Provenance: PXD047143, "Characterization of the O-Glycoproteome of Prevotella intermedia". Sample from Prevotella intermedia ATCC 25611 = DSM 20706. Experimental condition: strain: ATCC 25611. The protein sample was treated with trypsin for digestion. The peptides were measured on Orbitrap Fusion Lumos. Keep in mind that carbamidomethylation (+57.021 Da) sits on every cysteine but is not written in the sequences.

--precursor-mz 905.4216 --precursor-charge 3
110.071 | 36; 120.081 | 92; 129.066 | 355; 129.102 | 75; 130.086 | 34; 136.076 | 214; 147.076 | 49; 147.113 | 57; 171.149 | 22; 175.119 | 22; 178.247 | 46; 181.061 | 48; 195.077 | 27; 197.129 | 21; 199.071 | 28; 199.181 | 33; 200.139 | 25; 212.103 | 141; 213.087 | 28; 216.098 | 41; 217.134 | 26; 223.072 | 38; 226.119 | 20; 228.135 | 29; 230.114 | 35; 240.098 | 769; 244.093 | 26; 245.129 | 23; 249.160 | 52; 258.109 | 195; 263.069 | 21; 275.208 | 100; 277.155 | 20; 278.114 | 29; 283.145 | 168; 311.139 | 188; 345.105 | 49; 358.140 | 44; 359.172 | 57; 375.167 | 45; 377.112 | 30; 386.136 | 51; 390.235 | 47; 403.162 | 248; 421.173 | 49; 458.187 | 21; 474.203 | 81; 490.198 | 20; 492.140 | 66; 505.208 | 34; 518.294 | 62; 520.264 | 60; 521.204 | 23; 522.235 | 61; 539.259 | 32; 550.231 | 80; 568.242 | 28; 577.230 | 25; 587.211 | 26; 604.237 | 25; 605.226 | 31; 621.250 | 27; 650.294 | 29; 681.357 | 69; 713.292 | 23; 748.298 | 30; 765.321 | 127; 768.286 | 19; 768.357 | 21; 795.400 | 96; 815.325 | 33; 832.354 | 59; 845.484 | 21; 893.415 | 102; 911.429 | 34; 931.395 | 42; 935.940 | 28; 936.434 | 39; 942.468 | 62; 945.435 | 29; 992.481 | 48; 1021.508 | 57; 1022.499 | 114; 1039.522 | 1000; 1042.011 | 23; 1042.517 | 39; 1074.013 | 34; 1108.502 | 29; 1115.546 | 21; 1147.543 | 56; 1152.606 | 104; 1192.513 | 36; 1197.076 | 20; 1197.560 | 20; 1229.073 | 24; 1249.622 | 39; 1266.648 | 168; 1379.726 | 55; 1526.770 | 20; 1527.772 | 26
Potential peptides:
  [Acetyl]-SQYFYIDNDM[Oxidation]INIPFNYQDKK (prob. 85%)
Modifications: acetylation on the N-terminus and oxidation on M10
Calculated mass: 2713.2370 Da
Error: +2.2 ppm
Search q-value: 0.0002
Neutral mass: 2713.243 Da
Residues the ladder does not order: S1-Q2, D7-D9
Explained peaks: [(147.113, "y1"), (275.208, "y2"), (390.235, "y3"), (518.294, "y4"), (681.357, "y5"), (795.400, "y6"), (942.468, "y7"), (1039.522, "y8"), (520.264, "y8++"), (1152.606, "y9"), (1266.648, "y10"), (1379.726, "y11"), (1526.770, "y12"), (935.940, "y15++"), (992.481, "y16++"), (1074.013, "y17++"), (1147.543, "y18++"), (1229.073, "y19++"), (258.109, "b2"), (421.173, "b3"), (568.242, "b4"), (129.102, "y1-H2O"), (130.086, "y1-NH3"), (1021.508, "y8-H2O"), (1022.499, "y8-NH3"), (1249.622, "y10-NH3"), (1042.011, "y17-CH4SO++"), (1115.546, "y18-CH4SO++"), (1197.076, "y19-CH4SO++"), (240.098, "b2-H2O"), (403.162, "b3-H2O"), (550.231, "b4-H2O"), (713.292, "b5-H2O"), (230.114, "a2"), (200.139, "internal IN-CO"), (216.098, "internal QD-CO"), (217.134, "internal PF-CO"), (228.135, "internal IN"), (244.093, "internal QD"), (245.129, "internal PF"), (249.160, "internal YI-CO"), (263.069, "internal DM[Oxidation]"), (277.155, "internal YI"), (278.114, "internal NY"), (283.145, "internal YF-CO"), (311.139, "internal YF"), (345.105, "internal DND"), (359.172, "internal PFN"), (375.167, "internal M[Oxidation]IN"), (377.112, "internal NDM[Oxidation]"), (458.187, "internal IDND"), (474.203, "internal YFY"), (490.198, "internal NDM[Oxidation]I"), (492.140, "internal DNDM[Oxidation]"), (521.204, "internal NYQD"), (522.235, "internal PFNY"), (650.294, "internal PFNYQ"), (765.321, "internal PFNYQD"), (120.081, "immonium F"), (136.076, "immonium Y"), (936.434, "y15++ M+1"), (1042.517, "y17-CH4SO++ M+1"), (1527.772, "y12 M+1")]